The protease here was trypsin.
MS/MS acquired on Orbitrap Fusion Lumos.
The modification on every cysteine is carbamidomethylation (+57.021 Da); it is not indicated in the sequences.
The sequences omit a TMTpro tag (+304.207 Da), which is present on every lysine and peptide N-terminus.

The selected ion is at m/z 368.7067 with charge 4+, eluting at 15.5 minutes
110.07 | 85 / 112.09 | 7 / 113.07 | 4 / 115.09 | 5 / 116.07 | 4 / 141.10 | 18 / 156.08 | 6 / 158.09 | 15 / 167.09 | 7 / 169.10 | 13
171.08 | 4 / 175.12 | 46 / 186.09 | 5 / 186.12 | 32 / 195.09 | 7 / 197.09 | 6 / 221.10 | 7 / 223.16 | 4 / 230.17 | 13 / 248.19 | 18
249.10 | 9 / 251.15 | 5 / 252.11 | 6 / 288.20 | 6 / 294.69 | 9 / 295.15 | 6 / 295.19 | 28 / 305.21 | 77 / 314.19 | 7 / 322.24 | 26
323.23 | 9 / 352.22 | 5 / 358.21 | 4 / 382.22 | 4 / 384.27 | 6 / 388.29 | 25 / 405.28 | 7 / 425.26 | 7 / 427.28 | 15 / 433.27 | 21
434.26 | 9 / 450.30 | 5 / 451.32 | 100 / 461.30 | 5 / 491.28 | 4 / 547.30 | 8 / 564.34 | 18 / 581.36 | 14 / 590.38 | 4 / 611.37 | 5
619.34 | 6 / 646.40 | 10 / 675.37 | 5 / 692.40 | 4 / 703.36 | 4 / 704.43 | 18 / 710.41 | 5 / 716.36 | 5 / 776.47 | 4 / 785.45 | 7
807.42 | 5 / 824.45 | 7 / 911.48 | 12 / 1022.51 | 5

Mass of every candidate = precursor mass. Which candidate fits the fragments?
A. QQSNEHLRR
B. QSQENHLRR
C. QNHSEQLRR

QQSNEHLRR, candidate A.

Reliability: very high
Fragment assignments: 110.07 is H immonium, 112.09 is R-17 immonium, 158.09 is y1-17, 175.12 is y1, 305.21 is tag ion, 314.19 is y2-17, 405.28 is a1, 427.28 is y3-17, 433.27 is b1, 564.34 is y4-17, 581.36 is y4, 692.40 is y5-18, 710.41 is y5, 807.42 is y6-17, 824.45 is y6, 911.48 is y7, 1022.51 is y8-17